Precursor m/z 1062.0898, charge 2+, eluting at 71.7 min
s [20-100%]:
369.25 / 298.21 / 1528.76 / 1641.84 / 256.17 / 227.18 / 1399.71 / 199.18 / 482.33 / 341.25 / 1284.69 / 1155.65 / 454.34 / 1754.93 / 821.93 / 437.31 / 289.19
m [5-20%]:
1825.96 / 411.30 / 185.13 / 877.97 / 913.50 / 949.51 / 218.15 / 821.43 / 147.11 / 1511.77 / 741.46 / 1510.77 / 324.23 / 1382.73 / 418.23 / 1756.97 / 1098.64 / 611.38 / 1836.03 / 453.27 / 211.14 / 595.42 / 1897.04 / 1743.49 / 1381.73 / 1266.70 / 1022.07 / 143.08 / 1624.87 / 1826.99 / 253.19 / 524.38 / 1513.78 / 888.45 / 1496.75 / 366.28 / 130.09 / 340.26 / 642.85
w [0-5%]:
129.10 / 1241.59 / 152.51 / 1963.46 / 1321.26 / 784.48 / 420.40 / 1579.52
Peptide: LLAALLEDEGGSGRPLLQ[Deamidated]AAK
Estimated confidence: very strong
Next best: nothing close
Molecular formula: C93H159N25O31; Calculated mass: 2122.1634 Da; Error: +0.8 ppm; Bonds covered: 14 of 20; From protein: Talin-1 (TLN1, Q9Y490); Residues: 593-613; Organism: Homo sapiens
Annotation:
y1-H2O+: 129.10
y1-NH3+: 130.09
internal AA: 143.08
y1+: 147.11
internal LA: 185.13
a2+: 199.18
internal PL: 211.14
y2+: 218.15
b2+: 227.18
internal LAA: 256.17
y3+: 289.19
b3+: 298.21
internal PLL: 324.23
a4+: 341.25
b4+: 369.25
y4+: 418.23
internal PLLQ[Deamidated]: 453.27
a5+: 454.34
b5+: 482.33
b6+: 595.42
y13++: 642.85
y7+: 741.46
y16++: 821.43
y16++ M+1: 821.93
y17++: 877.97
y18++: 913.50
y11+: 1098.64
y12+: 1155.65
y13-H2O+: 1266.70
y13+: 1284.69
b14+: 1382.73
y14+: 1399.71
y15-H2O+: 1510.77
y15-H2O+ M+1: 1511.77
y15+: 1528.76
y16+: 1641.84
y17+: 1754.93
y18+: 1825.96

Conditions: Taxonomy: Homo sapiens. Conditions of this sample: clinical group: histologically normal; time: adult; material: platelets; extract: SDS-PAGE gel protein fractionation; method: gel fractionation, LTQ Orbitrap Elite; fraction: 02. Protein digestion was performed with trypsin. The method of fragmentation was HCD.